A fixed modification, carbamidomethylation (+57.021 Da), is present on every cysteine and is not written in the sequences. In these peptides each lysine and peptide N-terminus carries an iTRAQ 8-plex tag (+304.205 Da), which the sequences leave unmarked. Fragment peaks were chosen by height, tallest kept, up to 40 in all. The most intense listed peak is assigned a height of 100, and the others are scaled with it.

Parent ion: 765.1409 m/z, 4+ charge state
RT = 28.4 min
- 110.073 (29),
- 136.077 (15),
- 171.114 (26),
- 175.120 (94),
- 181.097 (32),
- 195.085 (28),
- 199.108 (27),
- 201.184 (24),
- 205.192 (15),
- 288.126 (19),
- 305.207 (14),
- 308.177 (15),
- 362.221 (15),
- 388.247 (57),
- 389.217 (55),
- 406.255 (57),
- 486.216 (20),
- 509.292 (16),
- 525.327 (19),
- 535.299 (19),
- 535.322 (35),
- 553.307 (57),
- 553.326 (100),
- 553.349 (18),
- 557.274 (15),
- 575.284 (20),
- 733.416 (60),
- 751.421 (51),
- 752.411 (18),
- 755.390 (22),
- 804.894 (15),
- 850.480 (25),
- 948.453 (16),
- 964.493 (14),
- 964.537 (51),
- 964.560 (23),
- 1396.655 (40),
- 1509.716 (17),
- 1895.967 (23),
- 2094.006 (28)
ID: TFPTVNPTTGEVIGHVAEGDRADVDR (90%)
Mods: only the fixed ones; Mass error: -4.1 ppm; Matched intensity: 69%; Source protein: Aldehyde dehydrogenase domain-containing protein (ALDH1B1, A0ABI7WQ65); Protein positions: 55-80; Measured neutral mass: 3056.534 Da
Annotation: 110.073 = imm. H, 171.114 = int. IG, 175.120 = y1+, 181.097 = int. PT-H2O, 195.085 = int. GH, 199.108 = int. PT, 389.217 = y3+, 406.255 = b1+, 486.216 = int. PTTGE, 525.327 = a2+, 535.322 = b2-H2O+, 553.326 = b2+, 557.274 = y5-H2O+, 575.284 = y5+, 733.416 = b4-H2O+, 751.421 = b4+, 804.894 = y15++, 850.480 = b5+, 948.453 = y18++, 964.537 = b6+, 1396.655 = y13+, 1509.716 = y14+, 2094.006 = y20+

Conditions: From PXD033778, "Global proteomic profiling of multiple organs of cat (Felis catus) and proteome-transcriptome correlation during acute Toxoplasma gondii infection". The sample material stems from Felis catus. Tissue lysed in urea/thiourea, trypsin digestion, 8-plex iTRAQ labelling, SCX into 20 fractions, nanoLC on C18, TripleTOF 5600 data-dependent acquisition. Recorded for this sample: time: 7 days post-infection. Protease: trypsin. Data were collected on TripleTOF 5600.